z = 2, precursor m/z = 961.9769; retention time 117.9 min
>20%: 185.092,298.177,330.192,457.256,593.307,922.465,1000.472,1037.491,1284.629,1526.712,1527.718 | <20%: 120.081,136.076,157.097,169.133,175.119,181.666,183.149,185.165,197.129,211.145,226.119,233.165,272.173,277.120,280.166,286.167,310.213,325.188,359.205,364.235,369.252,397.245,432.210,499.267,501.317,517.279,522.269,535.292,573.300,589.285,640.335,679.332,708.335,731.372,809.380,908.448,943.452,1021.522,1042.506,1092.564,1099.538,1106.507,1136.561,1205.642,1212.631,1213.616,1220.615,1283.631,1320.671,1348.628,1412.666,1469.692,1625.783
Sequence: SPLVGGEFVDLTDAYSPR
How sure: confident, 99%
Not ruled out: none
Formula: C86H131N21O29 | Monoisotopic mass: 1921.9422 Da | Error: -1.5 ppm | Matched intensity: 52% | Bond coverage: 16 of 17 | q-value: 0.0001 | Source protein: Purine nucleoside phosphorylase (punA, P9WP01) | Species: Mycobacterium tuberculosis | Residues whose order the peaks leave open: S1-P2
Marked peaks: 175.119 [y1+]; 272.173 [y2+]; 359.205 [y3+]; 522.269 [y4+]; 593.307 [y5+]; 708.335 [y6+]; 809.380 [y7+]; 922.465 [y8+]; 1037.491 [y9+]; 1136.561 [y10+]; 1283.631 [y11+]; 1412.666 [y12+]; 1469.692 [y13+]; 1526.712 [y14+]; 1625.783 [y15+]; 185.092 [b2+]; 298.177 [b3+]; 397.245 [b4+]; 640.335 [b7+]; 280.166 [b3-H2O+]; 157.097 [a2+]; 369.252 [a4+]; 183.149 [int PL-CO]; 211.145 [int PL]; 277.120 [int EF]; 310.213 [int PLV]; 120.081 [immonium F]; 136.076 [immonium Y]; 1284.629 [y11+ isotope]; 1527.718 [y14+ isotope]

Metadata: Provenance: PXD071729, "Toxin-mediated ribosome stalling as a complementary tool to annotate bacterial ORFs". Species: Mycobacterium tuberculosis H37Rv. The protease here was trypsin. Instrument for these spectra: Orbitrap Eclipse.